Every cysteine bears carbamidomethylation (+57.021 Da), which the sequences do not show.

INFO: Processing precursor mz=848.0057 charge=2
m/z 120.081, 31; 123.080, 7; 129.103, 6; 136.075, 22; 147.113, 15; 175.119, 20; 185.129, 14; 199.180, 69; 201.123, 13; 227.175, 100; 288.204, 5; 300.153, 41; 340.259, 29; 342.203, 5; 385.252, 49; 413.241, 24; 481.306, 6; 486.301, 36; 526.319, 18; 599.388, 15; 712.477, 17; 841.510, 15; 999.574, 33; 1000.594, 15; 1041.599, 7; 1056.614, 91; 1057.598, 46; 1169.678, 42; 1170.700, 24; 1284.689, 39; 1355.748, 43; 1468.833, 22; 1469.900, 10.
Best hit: LLLADLGGTELLTPLR
Probability: 99%
Modified residues: none | Elemental formula: C77H135N19O23 | Calculated mass: 1693.9978 Da | Precursor error: -0.6 ppm | Intensity explained: 74% | Cleavages seen: 12 of 15 | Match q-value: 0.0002 | Taxon: Rattus norvegicus | Measured neutral mass: 1693.997 Da | Residues the ladder does not order: A4-D5, G8-T9
What each peak is: 175.119: y1, 185.129: int(LA), 199.180: a2, 227.175: b2, 288.204: y2, 300.153: int(LAD), 340.259: b3, 385.252: y3, 413.241: int(LLAD), 486.301: y4, 526.319: b5, 599.388: y5, 712.477: y6, 841.510: y7, 999.574: y9, 1056.614: y10, 1169.678: y11, 1355.748: y13, 1468.833: y14

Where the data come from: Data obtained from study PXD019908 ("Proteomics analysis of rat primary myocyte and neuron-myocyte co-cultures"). Organism: Rattus norvegicus. The study asks how sympathetic neurons affect cardiomyocyte network dynamics and conduction, using neonatal rat cardiomyocyte monocultures and sympathetic stellate neuron–cardiomyocyte co-cultures. Label-free proteomics compared co-cultures with myocyte monocultures. Only the co-culture runs are in this set. Recorded for this sample: material: neonatal cardiomyocyte and sympathetic neuron co-culture cells; treatment: co-culture with sympathetic stellate neurons. Protease for the digest: trypsin. The instrument was Q Exactive.